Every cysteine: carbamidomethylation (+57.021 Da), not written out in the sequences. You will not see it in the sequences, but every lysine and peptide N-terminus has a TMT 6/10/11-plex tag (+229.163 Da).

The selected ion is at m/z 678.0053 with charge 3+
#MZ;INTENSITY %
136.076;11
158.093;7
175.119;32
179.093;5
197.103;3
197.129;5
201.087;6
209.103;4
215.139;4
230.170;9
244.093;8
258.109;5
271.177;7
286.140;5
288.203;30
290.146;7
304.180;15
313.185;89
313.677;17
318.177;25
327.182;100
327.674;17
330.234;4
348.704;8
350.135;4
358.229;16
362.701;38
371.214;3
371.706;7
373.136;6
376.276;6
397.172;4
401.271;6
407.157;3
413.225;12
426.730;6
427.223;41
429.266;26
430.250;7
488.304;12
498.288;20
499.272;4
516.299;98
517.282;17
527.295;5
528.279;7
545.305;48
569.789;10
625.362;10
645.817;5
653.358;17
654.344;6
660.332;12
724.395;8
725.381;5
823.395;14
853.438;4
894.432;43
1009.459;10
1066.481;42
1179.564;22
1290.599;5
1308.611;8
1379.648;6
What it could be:
1. QASHAQ[Deamidated]LGDAYDQEIR (very strong)
Modifications: deamidation on Q6
Bonds covered: 14 of 15
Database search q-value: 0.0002
From protein: Neurofilament medium polypeptide (Nefm, P08553)
Species: Mus musculus
Measured neutral mass: 2030.994 Da
Stretches of unproven order: Q13-E14
Annotation:
  175.119 y1
  288.203 y2
  545.305 y4
  660.332 y5
  823.395 y6
  894.432 y7
  1009.459 y8
  1066.481 y9
  1179.564 y10
  1308.611 y11
  1379.648 y12
  358.229 b1
  429.266 b2
  516.299 b3
  653.358 b4
  327.182 b4^2
  724.395 b5
  362.701 b5^2
  853.438 b6
  427.223 b6^2
  569.789 b9^2
  158.093 y1-NH3
  271.177 y2-NH3
  527.295 y4-H2O
  528.279 y4-NH3
  1290.599 y11-H2O
  498.288 b3-H2O
  499.272 b3-NH3
  318.177 b4-H2O^2
  330.234 a1
  401.271 a2
  488.304 a3
  625.362 a4
  201.087 internal-AQ[Deamidated]
  209.103 internal-HA
  244.093 internal-DQ
  258.109 internal-QE
  286.140 internal-LGD
  350.135 internal-DAY
  373.136 internal-DQE
  407.157 internal-YDQ
  136.076 immonium Y
  230.170 tag ion

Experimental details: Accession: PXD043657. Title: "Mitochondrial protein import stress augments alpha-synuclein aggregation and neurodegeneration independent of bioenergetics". The origin of the sample is Mus musculus. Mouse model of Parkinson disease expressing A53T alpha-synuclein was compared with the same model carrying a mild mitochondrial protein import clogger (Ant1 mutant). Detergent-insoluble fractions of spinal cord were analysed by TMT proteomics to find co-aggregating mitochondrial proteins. Proteolytic enzyme: trypsin. The data come from Orbitrap Fusion Lumos.